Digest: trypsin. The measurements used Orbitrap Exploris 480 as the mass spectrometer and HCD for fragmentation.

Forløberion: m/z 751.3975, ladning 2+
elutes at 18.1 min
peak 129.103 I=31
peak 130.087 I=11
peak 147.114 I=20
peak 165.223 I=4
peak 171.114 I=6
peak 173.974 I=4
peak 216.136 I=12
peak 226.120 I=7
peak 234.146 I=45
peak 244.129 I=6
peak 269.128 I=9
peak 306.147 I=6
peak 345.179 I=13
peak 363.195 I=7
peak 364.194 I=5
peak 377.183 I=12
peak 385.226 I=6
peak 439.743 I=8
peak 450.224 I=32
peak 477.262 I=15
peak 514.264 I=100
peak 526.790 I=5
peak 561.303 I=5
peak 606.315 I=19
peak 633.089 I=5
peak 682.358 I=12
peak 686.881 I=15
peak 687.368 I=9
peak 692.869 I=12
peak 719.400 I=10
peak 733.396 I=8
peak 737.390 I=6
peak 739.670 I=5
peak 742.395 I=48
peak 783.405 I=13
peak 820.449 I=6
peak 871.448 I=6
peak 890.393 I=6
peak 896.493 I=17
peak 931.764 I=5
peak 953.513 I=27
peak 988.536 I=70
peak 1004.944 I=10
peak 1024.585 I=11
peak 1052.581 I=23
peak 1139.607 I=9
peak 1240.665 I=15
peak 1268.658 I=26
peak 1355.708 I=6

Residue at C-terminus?
Lysine (K).

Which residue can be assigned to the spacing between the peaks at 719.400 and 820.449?
Taking the difference yields 101.049, in agreement with threonine (T), residue mass 101.048.

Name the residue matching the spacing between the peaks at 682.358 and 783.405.
gap=101.047; residue=threonine (T); residue mass=101.048

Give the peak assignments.
147.114 (y1), 234.146 (y2), 363.195 (y3), 450.224 (y4), 606.315 (y6), 719.400 (y7), 820.449 (y8), 988.536 (y10), 686.881 (y13^2), 514.264 (b4), 682.358 (b6), 783.405 (b7), 896.493 (b8), 953.513 (b9), 477.262 (b9^2), 1052.581 (b10), 526.790 (b10^2), 1139.607 (b11), 1268.658 (b12), 1355.708 (b13), 129.103 (y1-18), 130.087 (y1-17), 216.136 (y2-18), 345.179 (y3-18), 269.128 (b2-17), 439.743 (b8-18^2), 561.303 (b11-18^2), 1024.585 (a10), 1240.665 (a12), 742.395 (p-18^2), 171.114 (int(LG)), 226.120 (int(GVS-18)), 244.129 (int(GVS))

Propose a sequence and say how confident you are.
1. ERIDPATLGVSESK (confidence 0.90)